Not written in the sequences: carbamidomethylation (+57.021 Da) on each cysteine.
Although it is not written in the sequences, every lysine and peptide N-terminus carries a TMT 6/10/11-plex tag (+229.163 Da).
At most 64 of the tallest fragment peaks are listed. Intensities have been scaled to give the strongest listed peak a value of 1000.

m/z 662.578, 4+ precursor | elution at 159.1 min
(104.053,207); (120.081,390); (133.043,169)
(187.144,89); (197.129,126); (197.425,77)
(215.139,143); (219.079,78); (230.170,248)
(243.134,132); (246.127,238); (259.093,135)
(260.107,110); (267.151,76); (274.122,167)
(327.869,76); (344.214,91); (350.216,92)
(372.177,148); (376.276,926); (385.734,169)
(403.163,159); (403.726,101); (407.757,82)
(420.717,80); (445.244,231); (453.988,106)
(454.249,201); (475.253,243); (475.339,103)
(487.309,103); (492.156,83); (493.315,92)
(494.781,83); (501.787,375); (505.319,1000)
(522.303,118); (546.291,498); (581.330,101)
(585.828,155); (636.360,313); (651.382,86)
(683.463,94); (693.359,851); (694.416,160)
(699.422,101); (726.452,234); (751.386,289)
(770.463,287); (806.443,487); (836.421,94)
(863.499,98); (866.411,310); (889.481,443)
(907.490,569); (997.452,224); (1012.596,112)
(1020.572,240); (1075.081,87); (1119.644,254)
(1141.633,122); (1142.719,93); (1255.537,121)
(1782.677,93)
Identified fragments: 376.276 [y1], 505.319 [y2], 636.360 [y3], 751.386 [y4], 866.411 [y5], 997.452 [y6], 1255.537 [y8], 344.214 [b1], 475.253 [b2], 546.291 [b3], 693.359 [b4], 806.443 [b5], 907.490 [b6], 1020.572 [b7], 1119.644 [b8], 487.309 [y2-H2O], 889.481 [b6-H2O], 187.144 [LT-CO internal], 197.129 [LT-H2O internal], 215.139 [LT internal], 243.134 [LE internal], 246.127 [CL-CO internal], 259.093 [EE internal], 260.107 [VC internal], 274.122 [CL internal], 372.177 [LEE internal], 403.163 [CLE internal], 104.053 [imm M], 120.081 [imm F], 133.043 [imm C(cam)], 230.170 [tag ion]
Plausible peptides: {"NMAFLTIVCLEEMDDMEK": "confident"}
Formula: C108[13C]8H189N23[15N]2O36S4 | Theoretical neutral mass: 2646.2819 Da | Bond coverage: 15 of 17 | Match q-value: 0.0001 | Species: Felis catus | Precursor neutral mass: 2646.283 Da

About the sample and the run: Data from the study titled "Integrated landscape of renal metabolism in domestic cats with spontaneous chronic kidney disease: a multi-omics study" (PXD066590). Sample from Felis catus. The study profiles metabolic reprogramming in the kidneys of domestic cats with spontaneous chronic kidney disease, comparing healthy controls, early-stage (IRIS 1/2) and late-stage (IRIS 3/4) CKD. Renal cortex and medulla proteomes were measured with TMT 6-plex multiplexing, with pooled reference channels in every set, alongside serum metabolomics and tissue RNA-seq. The sample: material: kidney medulla. Proteins were cut into peptides with trypsin. The peptides were measured on Orbitrap Fusion Lumos.